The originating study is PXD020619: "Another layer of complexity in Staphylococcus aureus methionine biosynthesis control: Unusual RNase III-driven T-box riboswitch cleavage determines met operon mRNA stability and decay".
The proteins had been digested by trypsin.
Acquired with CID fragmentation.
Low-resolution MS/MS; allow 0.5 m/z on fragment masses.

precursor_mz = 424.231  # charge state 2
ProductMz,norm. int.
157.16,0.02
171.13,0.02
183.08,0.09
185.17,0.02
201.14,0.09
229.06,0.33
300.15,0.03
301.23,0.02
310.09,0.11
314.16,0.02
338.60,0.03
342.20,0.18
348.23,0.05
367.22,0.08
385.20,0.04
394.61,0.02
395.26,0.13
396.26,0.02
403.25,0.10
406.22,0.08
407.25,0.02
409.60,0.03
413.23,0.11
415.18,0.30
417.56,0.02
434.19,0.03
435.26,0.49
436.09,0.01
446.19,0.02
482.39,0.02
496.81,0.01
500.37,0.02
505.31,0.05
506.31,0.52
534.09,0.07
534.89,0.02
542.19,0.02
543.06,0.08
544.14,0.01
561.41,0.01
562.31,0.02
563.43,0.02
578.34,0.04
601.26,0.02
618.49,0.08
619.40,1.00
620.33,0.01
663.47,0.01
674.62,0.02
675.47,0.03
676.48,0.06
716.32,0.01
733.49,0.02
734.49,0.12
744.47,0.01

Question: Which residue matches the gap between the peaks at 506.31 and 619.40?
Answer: A residue mass of 113.08, that of leucine or isoleucine (L/I), matches the observed gap of 113.09.

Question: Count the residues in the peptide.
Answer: The peptide is 7 residues long.

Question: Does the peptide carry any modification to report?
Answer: Yes, it bears a heavy SILAC label on R7.

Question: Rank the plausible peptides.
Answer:
* LDLASYR[+10.0083] (high)

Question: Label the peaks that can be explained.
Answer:
185.17: y1
201.14: a2
229.06: b2
310.09: y5 2+
342.20: b3
348.23: y2
385.20: a4
395.26: b4-H2O
396.26: b4-H2O iso1
413.23: b4
415.18: parent-H2O 2+
435.26: y3
436.09: y3 iso1
482.39: b5-H2O
506.31: y4
619.40: y5
620.33: y5 iso1
734.49: y6

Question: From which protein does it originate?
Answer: ATP synthase subunit alpha (atpA, A6QIU9), residues 384 to 390.

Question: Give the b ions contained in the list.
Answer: b2, b3 and b4.

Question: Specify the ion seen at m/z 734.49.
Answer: m/z 734.49 represents y6, namely the last 6 residues (DLASYR), charge 1+.

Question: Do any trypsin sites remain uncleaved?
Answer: None present.